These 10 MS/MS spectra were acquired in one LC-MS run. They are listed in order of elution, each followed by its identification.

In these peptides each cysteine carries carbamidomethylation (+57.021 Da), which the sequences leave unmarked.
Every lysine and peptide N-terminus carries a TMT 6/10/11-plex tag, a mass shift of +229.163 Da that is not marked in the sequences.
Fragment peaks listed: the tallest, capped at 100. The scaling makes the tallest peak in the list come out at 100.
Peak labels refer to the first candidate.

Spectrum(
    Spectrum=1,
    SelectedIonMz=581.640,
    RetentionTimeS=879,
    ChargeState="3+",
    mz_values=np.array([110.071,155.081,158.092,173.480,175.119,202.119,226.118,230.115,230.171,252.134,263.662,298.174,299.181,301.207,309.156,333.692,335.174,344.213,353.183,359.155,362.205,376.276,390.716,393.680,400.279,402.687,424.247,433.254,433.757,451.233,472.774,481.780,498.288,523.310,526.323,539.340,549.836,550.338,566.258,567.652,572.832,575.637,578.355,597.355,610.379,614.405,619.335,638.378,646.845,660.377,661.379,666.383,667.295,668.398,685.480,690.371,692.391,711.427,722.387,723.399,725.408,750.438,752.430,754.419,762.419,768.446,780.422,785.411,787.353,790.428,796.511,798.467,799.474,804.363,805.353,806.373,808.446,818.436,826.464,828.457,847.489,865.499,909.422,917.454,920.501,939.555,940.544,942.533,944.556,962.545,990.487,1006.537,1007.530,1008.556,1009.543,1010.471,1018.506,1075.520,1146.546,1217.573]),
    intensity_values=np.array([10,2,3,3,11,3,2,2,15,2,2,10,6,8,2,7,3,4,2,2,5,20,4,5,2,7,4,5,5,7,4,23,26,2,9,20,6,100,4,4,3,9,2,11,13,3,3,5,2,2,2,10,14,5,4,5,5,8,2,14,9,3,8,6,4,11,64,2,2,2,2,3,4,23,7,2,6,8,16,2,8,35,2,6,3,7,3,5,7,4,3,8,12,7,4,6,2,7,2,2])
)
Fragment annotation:
Imm-H: 110.071
y1-17: 158.092
y1: 175.119
y3^2+: 226.118
AGT internal: 230.115
whole tag: 230.171
b1: 301.207
y6-18^2+: 393.680
y6^2+: 402.687
y3: 451.233
b3: 526.323
y4: 566.258
precursor-18^3+: 575.637
b4: 597.355
b11^2+: 646.845
y5: 667.295
b5: 668.398
b6: 725.408
y6-17: 787.353
a7: 798.467
y6: 804.363
b7-18: 808.446
b7: 826.464
y7: 917.454
b8: 939.555
y8: 1018.506
y9: 1075.520
y10: 1146.546
y11: 1217.573
Top candidate: APQAAGTIHTDFER [99%]
PTMs: only the fixed ones
Matched intensity: 26%
Backbone bonds with an ion: 11 of 13
Neutral mass: 1741.898 Da
Likely co-fragmented peptide: GGPGPAGGPPGTAYK [z=3] - b2 344.213, y1 376.276, b4 498.288, y2 539.340, y3 610.379, b6 666.383, y4 711.427, b7 723.399, y5 768.446, b8 780.422, y6 865.499

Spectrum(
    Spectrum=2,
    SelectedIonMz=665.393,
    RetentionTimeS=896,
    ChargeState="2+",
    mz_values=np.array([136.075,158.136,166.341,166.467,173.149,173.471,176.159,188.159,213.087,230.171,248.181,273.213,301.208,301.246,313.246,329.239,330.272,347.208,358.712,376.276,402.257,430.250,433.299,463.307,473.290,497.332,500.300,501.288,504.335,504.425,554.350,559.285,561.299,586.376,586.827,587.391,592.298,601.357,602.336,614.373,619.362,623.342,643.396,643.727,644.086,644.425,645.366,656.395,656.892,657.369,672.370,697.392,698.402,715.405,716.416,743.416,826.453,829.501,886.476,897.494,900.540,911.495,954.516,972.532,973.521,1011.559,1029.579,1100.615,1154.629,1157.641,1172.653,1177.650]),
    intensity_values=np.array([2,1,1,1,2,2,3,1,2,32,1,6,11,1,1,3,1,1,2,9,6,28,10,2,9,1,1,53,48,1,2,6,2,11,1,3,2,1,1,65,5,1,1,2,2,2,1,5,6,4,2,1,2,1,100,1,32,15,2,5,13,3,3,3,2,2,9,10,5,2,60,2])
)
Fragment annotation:
PD internal: 213.087
whole tag: 230.171
a1: 273.213
b1: 301.208
y5^2+: 358.712
y1: 376.276
a2: 402.257
b2: 430.250
y2: 433.299
a3: 473.290
b3: 501.288
y3: 504.335
a4: 586.376
y4-18: 601.357
y4-17: 602.336
b4: 614.373
y4: 619.362
precursor-18^2+: 656.395
precursor-18^2+ iso1: 656.892
y5-18: 698.402
y5: 716.416
b6: 826.453
y6: 829.501
b7: 897.494
y7: 900.540
b8: 954.516
y8: 1029.579
Top candidate: AEALPDAGK [99%]
PTMs: only the fixed ones
Matched intensity: 76%
Backbone bonds with an ion: 8 of 8
Neutral mass: 1328.771 Da

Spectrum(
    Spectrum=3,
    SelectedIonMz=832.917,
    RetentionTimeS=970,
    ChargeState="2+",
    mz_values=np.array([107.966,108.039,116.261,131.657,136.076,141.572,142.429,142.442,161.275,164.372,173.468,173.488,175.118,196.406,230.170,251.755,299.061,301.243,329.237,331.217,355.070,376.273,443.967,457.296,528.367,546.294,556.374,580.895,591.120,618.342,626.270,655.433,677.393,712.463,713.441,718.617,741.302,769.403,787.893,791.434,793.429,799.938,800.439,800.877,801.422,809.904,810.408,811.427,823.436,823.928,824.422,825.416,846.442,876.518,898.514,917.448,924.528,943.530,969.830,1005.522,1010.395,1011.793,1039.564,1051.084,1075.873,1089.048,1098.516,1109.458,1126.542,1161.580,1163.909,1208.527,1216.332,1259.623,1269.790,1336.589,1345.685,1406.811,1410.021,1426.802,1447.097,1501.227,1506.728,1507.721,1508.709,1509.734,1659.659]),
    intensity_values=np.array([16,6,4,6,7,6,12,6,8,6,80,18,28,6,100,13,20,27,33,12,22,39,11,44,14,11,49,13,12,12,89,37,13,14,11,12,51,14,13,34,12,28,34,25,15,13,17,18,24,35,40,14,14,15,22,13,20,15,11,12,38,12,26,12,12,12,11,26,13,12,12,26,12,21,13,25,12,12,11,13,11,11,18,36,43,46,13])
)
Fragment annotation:
Imm-Y: 136.076
y1: 175.118
whole tag: 230.170
a1: 301.243
b1: 329.237
b2: 457.296
a3: 528.367
b3: 556.374
y5: 626.270
b4: 655.433
b5: 712.463
y6: 741.302
precursor-18^2+: 823.928
precursor-18^2+ iso1: 824.422
b7: 924.528
y9: 1010.395
b8: 1039.564
y10: 1109.458
y11: 1208.527
b10: 1259.623
y12: 1336.589
Top candidate: VQVVGPDDGYCAR [99%]
PTMs: only the fixed ones
Matched intensity: 41%
Backbone bonds with an ion: 9 of 12
Neutral mass: 1663.819 Da

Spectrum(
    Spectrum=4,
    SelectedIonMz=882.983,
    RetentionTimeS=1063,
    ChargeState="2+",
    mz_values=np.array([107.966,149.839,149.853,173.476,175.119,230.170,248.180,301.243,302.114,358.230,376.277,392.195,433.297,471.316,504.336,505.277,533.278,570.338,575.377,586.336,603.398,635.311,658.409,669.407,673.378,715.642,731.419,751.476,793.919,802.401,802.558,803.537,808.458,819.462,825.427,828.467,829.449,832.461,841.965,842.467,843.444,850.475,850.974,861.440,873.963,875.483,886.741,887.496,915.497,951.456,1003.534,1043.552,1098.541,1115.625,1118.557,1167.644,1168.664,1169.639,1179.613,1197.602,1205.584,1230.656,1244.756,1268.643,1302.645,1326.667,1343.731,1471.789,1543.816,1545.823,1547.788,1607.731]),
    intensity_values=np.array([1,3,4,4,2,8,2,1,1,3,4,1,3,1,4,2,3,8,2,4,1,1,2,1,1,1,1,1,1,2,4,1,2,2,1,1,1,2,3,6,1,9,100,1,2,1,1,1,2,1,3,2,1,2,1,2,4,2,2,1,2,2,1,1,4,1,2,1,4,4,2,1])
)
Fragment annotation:
whole tag: 230.170
b1: 358.230
y1: 376.277
b2: 471.316
y2: 504.336
y3: 575.377
b3: 586.336
y4-64: 658.409
b4: 673.378
b5: 802.401
y5: 850.475
precursor-18^2+: 873.963
b6: 915.497
b7: 1043.552
y8-64: 1115.625
y8: 1179.613
y9-64: 1230.656
Top candidate: QLDSELQM(ox)AQK [90%]
PTMs: oxidation on M8
Matched intensity: 20%
Backbone bonds with an ion: 10 of 10
Neutral mass: 1763.951 Da

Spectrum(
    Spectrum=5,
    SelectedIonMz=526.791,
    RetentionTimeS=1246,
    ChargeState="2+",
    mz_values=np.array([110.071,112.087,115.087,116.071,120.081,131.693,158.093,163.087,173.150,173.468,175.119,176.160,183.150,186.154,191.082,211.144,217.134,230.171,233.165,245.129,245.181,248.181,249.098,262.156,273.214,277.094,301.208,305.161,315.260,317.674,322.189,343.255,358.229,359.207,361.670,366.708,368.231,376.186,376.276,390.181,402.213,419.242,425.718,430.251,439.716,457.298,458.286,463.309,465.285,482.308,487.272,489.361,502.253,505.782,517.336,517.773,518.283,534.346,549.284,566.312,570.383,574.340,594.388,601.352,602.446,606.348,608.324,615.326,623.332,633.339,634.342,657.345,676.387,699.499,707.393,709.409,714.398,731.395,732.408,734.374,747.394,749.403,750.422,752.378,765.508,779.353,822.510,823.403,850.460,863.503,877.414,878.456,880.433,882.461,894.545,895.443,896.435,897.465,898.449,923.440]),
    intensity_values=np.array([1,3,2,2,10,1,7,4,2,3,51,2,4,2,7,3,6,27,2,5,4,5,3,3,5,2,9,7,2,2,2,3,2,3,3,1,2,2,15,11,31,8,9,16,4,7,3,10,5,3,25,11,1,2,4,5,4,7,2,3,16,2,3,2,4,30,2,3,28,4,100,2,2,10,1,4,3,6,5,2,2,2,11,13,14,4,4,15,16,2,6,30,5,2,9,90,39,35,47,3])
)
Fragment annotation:
Imm-R-17: 112.087
Imm-F: 120.081
y1-17: 158.093
y1: 175.119
whole tag: 230.171
a1: 273.214
b1: 301.208
y2-17: 305.161
y2: 322.189
y3-17: 402.213
y3: 419.242
b2: 430.251
b3: 487.272
precursor-17^2+: 518.283
y4-17: 549.284
y4: 566.312
a4: 606.348
y5: 623.332
b4: 634.342
b5: 731.395
y6: 752.378
b6: 878.456
Top candidate: AEGFPFR [99%]
PTMs: only the fixed ones
Matched intensity: 43%
Backbone bonds with an ion: 6 of 6
Neutral mass: 1051.567 Da

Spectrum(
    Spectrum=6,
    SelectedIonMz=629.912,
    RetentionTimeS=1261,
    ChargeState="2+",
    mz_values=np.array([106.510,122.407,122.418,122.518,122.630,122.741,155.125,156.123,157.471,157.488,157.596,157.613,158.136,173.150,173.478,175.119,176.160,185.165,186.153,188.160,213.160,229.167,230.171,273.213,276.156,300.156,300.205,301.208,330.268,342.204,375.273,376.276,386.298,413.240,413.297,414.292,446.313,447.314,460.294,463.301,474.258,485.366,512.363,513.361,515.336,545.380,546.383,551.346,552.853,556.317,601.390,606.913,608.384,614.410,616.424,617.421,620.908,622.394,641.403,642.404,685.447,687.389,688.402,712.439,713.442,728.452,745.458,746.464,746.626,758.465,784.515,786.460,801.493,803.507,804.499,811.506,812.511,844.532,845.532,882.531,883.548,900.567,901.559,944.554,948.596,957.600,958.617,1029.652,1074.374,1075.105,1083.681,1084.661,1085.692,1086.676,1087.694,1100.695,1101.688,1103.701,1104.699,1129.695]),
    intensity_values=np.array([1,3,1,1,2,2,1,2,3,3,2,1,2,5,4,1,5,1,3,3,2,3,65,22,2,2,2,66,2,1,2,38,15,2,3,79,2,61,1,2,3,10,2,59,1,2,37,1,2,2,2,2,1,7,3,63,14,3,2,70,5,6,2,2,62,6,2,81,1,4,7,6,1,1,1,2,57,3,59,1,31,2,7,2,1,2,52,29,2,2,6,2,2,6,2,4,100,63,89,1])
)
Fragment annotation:
LV-28 internal: 185.165
LV internal: 213.160
whole tag: 230.171
a1: 273.213
VEA internal: 300.156
b1: 301.208
LVE internal: 342.204
y1: 376.276
a2: 386.298
LVEA internal: 413.240
b2: 414.292
y2: 447.314
a3: 485.366
b3: 513.361
y3: 546.383
a4: 614.410
y4: 617.421
precursor-18^2+: 620.908
b4: 642.404
a5: 685.447
b5: 713.442
y5-18: 728.452
y5: 746.464
a6: 784.515
b6: 812.511
y6: 845.532
b7: 883.548
y7: 958.617
Top candidate: ALVEAVAK [99%]
PTMs: only the fixed ones
Matched intensity: 69%
Backbone bonds with an ion: 7 of 7
Neutral mass: 1257.809 Da

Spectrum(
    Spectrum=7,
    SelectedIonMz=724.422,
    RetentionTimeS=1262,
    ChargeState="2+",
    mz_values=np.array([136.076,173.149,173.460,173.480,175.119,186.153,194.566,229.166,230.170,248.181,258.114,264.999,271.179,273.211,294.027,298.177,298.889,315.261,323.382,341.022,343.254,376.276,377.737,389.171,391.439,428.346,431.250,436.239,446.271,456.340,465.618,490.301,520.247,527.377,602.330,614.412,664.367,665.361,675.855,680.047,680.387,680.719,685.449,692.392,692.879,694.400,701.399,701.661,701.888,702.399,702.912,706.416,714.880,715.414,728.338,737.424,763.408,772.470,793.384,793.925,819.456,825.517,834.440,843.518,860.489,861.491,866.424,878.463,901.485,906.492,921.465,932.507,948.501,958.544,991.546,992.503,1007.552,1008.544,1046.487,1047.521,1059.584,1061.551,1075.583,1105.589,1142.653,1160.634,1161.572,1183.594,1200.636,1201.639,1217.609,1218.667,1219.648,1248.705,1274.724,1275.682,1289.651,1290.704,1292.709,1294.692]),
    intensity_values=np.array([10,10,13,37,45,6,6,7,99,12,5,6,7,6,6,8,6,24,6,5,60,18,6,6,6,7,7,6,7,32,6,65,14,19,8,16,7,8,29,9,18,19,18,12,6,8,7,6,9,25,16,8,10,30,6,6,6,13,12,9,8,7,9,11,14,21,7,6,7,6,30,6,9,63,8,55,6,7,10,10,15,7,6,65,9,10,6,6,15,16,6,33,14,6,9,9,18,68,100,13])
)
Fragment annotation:
y1: 175.119
whole tag: 230.170
y2-17: 271.179
a1: 315.261
b1: 343.254
a2: 428.346
b2: 456.340
y4: 490.301
b3: 527.377
b4: 614.412
b5: 685.449
precursor-18^2+: 715.414
y7: 763.408
b6: 772.470
b7-18: 825.517
y8: 834.440
b7: 843.518
y9: 921.465
b8: 958.544
y10: 992.503
b9: 1059.584
y11: 1105.589
b10: 1160.634
Top candidate: LLASASADTTLR [99%]
PTMs: only the fixed ones
Matched intensity: 43%
Backbone bonds with an ion: 11 of 11
Neutral mass: 1446.829 Da

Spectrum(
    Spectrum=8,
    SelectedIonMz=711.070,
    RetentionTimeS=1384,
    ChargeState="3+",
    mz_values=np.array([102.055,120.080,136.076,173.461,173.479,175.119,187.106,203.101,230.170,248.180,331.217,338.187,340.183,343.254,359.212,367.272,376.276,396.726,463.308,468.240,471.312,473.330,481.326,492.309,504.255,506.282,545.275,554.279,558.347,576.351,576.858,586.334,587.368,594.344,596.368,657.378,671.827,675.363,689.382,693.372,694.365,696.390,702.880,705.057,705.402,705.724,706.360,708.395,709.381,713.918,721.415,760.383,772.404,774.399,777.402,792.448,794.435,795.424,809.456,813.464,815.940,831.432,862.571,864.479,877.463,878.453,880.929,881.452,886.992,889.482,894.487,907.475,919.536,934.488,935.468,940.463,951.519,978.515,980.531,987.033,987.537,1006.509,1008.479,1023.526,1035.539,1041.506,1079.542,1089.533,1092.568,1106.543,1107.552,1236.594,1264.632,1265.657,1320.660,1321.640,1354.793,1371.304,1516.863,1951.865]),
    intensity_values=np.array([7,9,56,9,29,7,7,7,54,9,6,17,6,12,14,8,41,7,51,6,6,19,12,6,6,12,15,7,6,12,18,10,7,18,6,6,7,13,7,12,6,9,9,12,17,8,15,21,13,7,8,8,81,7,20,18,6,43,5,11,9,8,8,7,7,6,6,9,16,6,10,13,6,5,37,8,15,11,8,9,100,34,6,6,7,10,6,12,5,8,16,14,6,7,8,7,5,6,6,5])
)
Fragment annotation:
Imm-E: 102.055
Imm-F: 120.080
Imm-Y: 136.076
whole tag: 230.170
a1: 331.217
b1: 359.212
y2^2+: 367.272
y1: 376.276
y4^2+: 481.326
b2: 506.282
y6-18^2+: 587.368
y6^2+: 596.368
precursor-18^3+: 705.057
precursor-17^3+: 705.402
b4: 706.360
b5: 777.402
y10^2+: 813.464
y3: 862.571
b11^2+: 878.453
y11^2+: 886.992
b6: 940.463
b7: 1041.506
y7: 1354.793
Top candidate: EFAEAYTEVEKK [99%]
PTMs: only the fixed ones
Matched intensity: 26%
Backbone bonds with an ion: 10 of 11
Neutral mass: 2130.188 Da

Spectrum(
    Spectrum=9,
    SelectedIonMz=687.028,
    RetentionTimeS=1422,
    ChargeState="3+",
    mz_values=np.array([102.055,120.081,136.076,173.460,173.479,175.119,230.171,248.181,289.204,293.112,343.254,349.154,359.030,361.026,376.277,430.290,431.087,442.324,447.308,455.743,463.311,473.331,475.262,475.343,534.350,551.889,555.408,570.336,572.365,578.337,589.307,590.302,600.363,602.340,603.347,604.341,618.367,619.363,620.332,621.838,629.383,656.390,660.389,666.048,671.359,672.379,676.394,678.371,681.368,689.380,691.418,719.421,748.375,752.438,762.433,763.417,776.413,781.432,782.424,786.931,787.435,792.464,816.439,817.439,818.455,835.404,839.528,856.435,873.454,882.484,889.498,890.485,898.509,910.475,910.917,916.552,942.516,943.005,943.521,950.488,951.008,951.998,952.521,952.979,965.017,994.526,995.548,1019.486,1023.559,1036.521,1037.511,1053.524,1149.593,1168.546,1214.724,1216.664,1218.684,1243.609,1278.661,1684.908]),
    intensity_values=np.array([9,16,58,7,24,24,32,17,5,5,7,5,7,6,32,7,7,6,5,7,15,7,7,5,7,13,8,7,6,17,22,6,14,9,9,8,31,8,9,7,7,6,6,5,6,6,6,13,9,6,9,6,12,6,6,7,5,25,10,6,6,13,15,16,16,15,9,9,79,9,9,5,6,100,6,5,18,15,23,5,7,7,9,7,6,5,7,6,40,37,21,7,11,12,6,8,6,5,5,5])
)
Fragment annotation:
Imm-E: 102.055
Imm-Y: 136.076
y1: 175.119
whole tag: 230.171
a1: 289.204
YE internal: 293.112
YGQ internal: 349.154
b2: 430.290
y4: 475.262
y5: 589.307
b4-18: 600.363
b4: 618.367
y6-17: 671.359
b5-18: 763.417
b5: 781.432
y7: 816.439
y8-17: 856.435
y8: 873.454
a6: 882.484
b6: 910.475
y9-17: 1019.486
b7: 1023.559
y9: 1036.521
y10: 1149.593
y11: 1278.661
Top candidate: SISTYELYGQVNQATR [98%]
PTMs: only the fixed ones
Matched intensity: 45%
Backbone bonds with an ion: 10 of 15
Neutral mass: 2058.062 Da

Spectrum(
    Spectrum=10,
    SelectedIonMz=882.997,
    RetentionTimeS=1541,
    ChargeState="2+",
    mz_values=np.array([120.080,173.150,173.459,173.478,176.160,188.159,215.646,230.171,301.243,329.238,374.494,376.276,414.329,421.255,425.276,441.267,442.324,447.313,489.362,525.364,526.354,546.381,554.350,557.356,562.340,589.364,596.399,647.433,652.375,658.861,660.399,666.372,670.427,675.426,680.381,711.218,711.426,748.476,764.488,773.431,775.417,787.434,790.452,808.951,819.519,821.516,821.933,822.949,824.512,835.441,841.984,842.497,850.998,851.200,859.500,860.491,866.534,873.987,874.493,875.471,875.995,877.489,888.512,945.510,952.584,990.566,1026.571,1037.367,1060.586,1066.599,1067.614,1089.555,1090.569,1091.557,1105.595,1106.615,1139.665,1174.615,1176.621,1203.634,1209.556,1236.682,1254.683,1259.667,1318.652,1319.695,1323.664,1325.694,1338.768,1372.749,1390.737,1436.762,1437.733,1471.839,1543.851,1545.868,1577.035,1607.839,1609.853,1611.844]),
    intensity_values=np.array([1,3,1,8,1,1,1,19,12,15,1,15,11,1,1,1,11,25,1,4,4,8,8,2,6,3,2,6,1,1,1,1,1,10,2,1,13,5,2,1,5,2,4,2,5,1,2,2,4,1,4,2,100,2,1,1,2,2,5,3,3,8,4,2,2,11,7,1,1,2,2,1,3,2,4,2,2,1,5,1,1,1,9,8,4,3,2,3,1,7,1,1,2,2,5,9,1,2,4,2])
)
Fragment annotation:
whole tag: 230.171
a1: 301.243
b1: 329.238
y1: 376.276
a2: 414.329
b2: 442.324
y2: 447.313
b3-64: 525.364
y3: 562.340
b3: 589.364
b4-64: 596.399
b4: 660.399
y4: 675.426
b5-64: 711.426
y5-17: 773.431
b5: 775.417
y5: 790.452
b6-64: 824.512
precursor-64^2+: 850.998
precursor-18^2+: 873.987
precursor-17^2+: 874.493
y6: 877.489
b6: 888.512
y7: 990.566
b8-64: 1026.571
b8: 1090.569
y8: 1105.595
y9: 1176.621
b9: 1203.634
b10-64: 1254.683
y10-64: 1259.667
y10: 1323.664
y11-64: 1372.749
y11: 1436.762
Top candidate: VIM(ox)ADISDIDAK [99%]
PTMs: oxidation on M3
Matched intensity: 68%
Backbone bonds with an ion: 11 of 11
Neutral mass: 1763.979 Da

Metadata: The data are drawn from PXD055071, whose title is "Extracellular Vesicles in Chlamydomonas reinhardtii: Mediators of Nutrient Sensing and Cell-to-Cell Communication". Sample source (organism): Chlamydomonas reinhardtii. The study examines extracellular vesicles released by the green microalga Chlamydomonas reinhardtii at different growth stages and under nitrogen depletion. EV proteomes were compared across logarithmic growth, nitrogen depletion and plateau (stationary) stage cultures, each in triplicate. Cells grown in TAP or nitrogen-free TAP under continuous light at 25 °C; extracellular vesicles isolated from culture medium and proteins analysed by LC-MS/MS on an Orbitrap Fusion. Conditions of this sample: material: extracellular vesicles from culture medium. enzyme=trypsin. MS instrument: Orbitrap Fusion | fragmentation: HCD.